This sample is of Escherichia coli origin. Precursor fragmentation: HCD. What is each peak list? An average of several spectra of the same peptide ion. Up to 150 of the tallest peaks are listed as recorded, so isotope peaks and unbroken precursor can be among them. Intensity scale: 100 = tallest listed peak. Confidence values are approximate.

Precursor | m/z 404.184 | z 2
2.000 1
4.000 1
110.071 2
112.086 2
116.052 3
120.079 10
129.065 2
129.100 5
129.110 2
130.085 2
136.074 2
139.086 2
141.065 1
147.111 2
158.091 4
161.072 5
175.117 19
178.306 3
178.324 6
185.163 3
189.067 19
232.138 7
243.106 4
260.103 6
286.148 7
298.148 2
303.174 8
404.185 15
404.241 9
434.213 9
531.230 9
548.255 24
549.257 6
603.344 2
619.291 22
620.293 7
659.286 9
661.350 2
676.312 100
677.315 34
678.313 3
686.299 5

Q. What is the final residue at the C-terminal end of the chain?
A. R, arginine.

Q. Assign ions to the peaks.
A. imm. R-NH3 at 112.086, internal GA at 129.065, imm. R at 129.110, y1-NH3 at 158.091, a2 at 161.072, y1 at 175.117, b2 at 189.067, internal GAN at 243.106, b3 at 260.103, y2-NH3 at 286.148, y2 at 303.174, precursor++ at 404.185, y3 at 434.213, y4-NH3 at 531.230, y4 at 548.255, y4 isotope at 549.257, y5 at 619.291, y5 isotope at 620.293, y6-NH3 at 659.286, y6 at 676.312, y6 isotope at 677.315, y6 2nd isotope at 678.313

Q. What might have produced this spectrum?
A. MGANMQR
How sure: almost certain, 99%

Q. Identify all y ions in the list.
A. y1, y2, y3, y4, y5 and y6.